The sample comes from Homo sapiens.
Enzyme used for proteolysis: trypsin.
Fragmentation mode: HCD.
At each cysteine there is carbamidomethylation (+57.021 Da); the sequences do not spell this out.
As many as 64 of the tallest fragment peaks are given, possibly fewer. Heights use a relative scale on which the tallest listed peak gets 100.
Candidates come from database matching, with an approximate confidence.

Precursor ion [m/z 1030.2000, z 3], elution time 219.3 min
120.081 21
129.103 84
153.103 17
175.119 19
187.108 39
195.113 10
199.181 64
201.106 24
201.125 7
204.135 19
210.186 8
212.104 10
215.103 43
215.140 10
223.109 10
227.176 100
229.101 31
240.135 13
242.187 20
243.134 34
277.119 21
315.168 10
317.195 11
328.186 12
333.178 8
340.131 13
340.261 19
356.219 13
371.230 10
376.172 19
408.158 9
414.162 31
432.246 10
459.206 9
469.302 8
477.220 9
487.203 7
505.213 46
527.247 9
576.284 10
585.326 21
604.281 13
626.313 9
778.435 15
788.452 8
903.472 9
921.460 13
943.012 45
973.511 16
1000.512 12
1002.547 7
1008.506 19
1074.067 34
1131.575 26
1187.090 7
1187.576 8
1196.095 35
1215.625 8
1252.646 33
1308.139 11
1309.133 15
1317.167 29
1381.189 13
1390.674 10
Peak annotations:
175.12 → y1
317.20 → y3
973.51 → y10
1215.63 → y12
778.44 → y15^2
943.01 → y18^2
1000.51 → y19^2
1074.07 → y20^2
1131.58 → y21^2
1196.10 → y22^2
1252.65 → y23^2
1317.17 → y24^2
1381.19 → y25^2
215.10 → b2
328.19 → b3
585.33 → b5
1187.09 → y22-H2O^2
1187.58 → y22-NH3^2
1308.14 → y24-H2O^2
187.11 → a2
315.17 → internal NTV
371.23 → internal IKE
487.20 → internal EIED
120.08 → immonium F
Suggested sequence: DVIKEIEDFDSLEALRLEGNTVGVEAAR
Confidence in the match: near certain, 99%
PTMs: none
Chemical formula: C133H218N36O48
Calculated mass: 3087.5724 Da
Intensity explained: 38%
Bond coverage: 14 of 27
Protein match: Ran GTPase-activating protein 1 (RANGAP1, P46060)
Location: 40-67
Protein's organism: Homo sapiens
Measured neutral mass: 3087.578 Da
Residues the ladder does not order: D1-V2, S11-E13, A14-R16, L17-E18, G19-E25